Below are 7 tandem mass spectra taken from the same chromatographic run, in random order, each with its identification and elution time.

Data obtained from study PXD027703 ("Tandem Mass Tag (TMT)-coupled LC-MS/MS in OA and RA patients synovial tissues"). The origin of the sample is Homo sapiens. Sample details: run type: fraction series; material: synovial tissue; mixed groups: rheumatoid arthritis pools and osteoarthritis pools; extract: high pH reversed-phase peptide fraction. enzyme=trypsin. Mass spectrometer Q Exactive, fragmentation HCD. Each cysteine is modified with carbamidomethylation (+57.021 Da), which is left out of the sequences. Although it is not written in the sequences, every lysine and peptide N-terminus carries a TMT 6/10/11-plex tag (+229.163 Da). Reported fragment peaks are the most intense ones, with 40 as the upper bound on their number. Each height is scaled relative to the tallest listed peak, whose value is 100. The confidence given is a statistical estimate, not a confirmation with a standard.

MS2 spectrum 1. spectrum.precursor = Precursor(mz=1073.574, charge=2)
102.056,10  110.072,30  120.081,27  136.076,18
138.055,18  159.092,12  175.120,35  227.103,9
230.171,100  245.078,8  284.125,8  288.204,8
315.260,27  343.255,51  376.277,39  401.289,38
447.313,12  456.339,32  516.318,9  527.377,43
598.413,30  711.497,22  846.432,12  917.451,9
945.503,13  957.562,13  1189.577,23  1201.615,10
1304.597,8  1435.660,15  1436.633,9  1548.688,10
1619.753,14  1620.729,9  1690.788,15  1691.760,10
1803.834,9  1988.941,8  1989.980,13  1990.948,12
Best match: LLAALMDDEVGSGEDLLR (confidence 99%)
Interpreted peaks:
- 102.056: imm. E
- 175.120: y1
- 230.171: tag ion
- 245.078: int DE
- 288.204: y2
- 315.260: a1
- 343.255: b1
- 401.289: y3
- 456.339: b2
- 516.318: y4
- 527.377: b3
- 598.413: b4
- 711.497: b5
- 846.432: y8
- 945.503: y9
- 957.562: b7
- 1189.577: y11
- 1304.597: y12
- 1619.753: y15
- 1690.788: y16
Elution time: 56.4 minutes

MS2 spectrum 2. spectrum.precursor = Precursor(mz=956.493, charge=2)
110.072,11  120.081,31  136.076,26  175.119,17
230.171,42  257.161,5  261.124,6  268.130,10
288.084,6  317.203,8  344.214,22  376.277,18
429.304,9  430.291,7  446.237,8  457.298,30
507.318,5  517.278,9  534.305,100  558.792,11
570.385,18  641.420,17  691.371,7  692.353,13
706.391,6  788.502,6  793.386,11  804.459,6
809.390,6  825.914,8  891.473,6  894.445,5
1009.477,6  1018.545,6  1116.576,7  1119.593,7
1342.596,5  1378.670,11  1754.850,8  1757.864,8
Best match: NLIAFSEDGSDPYVR (confidence 99%)
Interpreted peaks:
- 120.081: imm. F
- 136.076: imm. Y
- 175.119: y1
- 230.171: tag ion
- 257.161: y2-17
- 261.124: int PY
- 344.214: b1
- 429.304: a2
- 457.298: b2
- 517.278: y4-17
- 534.305: y4
- 570.385: b3
- 641.420: b4
- 793.386: y7
- 1119.593: b8
- 1342.596: y12
- 1378.670: b11
Elution time: 39.8 minutes

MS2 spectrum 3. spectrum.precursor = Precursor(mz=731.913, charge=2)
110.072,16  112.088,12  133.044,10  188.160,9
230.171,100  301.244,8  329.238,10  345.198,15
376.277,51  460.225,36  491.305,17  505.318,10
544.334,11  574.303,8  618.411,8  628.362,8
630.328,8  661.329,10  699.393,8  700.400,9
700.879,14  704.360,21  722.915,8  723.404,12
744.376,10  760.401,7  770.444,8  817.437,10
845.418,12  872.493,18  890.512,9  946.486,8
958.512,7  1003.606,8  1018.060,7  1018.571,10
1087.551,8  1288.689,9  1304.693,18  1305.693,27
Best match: DDLGNTLEK (confidence 99%)
Interpreted peaks:
- 230.171: tag ion
- 345.198: b1
- 376.277: y1
- 460.225: b2
- 505.318: y2
- 618.411: y3
- 630.328: b4
- 722.915: prec-18^2+
- 723.404: prec-17^2+
- 744.376: b5
- 845.418: b6
- 872.493: y6-18
- 890.512: y6
- 958.512: b7
- 1003.606: y7
- 1087.551: b8
Elution time: 26.9 minutes

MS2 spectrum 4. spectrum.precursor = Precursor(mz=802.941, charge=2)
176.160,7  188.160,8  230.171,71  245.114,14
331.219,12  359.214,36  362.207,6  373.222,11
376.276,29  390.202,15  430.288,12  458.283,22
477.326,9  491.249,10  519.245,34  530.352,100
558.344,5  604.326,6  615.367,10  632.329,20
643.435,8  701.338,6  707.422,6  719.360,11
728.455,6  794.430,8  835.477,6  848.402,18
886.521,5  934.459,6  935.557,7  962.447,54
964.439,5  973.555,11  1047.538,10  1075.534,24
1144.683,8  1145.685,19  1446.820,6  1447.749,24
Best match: CEISENIPGK (confidence 99%)
Interpreted peaks:
- 230.171: tag ion
- 362.207: a1
- 376.276: y1
- 390.202: b1
- 491.249: a2
- 519.245: b2
- 530.352: y3
- 632.329: b3
- 643.435: y4
- 719.360: b4
- 794.430: prec-17^2+
- 848.402: b5
- 886.521: y6
- 934.459: a6
- 962.447: b6
- 973.555: y7
- 1047.538: a7
- 1075.534: b7
Elution time: 27.0 minutes

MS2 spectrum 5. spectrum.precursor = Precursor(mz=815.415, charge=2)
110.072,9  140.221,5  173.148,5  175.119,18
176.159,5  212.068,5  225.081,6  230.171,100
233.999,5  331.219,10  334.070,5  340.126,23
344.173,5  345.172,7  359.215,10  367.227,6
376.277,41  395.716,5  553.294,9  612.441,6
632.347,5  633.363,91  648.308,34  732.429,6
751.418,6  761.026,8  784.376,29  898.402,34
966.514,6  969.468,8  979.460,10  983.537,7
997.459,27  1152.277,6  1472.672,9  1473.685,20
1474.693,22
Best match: ESSDYSVPCK (confidence 99%)
Interpreted peaks:
- 230.171: tag ion
- 331.219: a1
- 359.215: b1
- 376.277: y1
- 633.363: y3
- 648.308: b4
- 732.429: y4
- 898.402: b6
- 979.460: b7-18
- 997.459: b7
Elution time: 21.6 minutes

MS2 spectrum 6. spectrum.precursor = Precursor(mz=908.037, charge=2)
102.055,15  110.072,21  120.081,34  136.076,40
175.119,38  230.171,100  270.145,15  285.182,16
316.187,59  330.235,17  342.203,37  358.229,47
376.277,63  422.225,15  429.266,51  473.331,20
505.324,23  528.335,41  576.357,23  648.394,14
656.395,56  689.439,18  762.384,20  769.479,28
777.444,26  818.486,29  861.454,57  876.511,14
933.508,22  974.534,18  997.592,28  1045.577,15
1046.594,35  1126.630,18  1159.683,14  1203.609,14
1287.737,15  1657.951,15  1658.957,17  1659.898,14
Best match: QAVQILDELAEK (confidence 99%)
Interpreted peaks:
- 102.055: imm. E
- 230.171: tag ion
- 330.235: a1
- 342.203: int ILD
- 358.229: b1
- 376.277: y1
- 429.266: b2
- 505.324: y2
- 528.335: b3
- 576.357: y3
- 656.395: b4
- 689.439: y4
- 769.479: b5
- 818.486: y5
- 933.508: y6
- 997.592: b7
- 1046.594: y7
- 1126.630: b8
- 1159.683: y8
- 1287.737: y9
Elution time: 52.3 minutes

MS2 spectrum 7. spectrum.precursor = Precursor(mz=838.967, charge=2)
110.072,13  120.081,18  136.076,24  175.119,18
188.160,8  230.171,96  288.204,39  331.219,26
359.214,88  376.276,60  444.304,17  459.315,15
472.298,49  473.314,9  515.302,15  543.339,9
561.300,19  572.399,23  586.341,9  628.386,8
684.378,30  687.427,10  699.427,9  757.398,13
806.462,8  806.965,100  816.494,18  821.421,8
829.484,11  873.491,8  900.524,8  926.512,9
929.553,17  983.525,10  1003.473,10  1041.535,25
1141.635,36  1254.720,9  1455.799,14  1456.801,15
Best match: ELPDLEDLM[+15.9949]K (confidence 99%)
Interpreted peaks:
- 230.171: tag ion
- 331.219: a1
- 359.214: b1
- 376.276: y1
- 444.304: a2
- 459.315: y2-64
- 472.298: b2
- 572.399: y3-64
- 684.378: b4
- 687.427: y4-64
- 806.965: prec-64^2+
- 926.512: b6
- 929.553: y6-64
- 1041.535: b7
- 1141.635: y8-64
- 1254.720: y9-64
Elution time: 42.2 minutes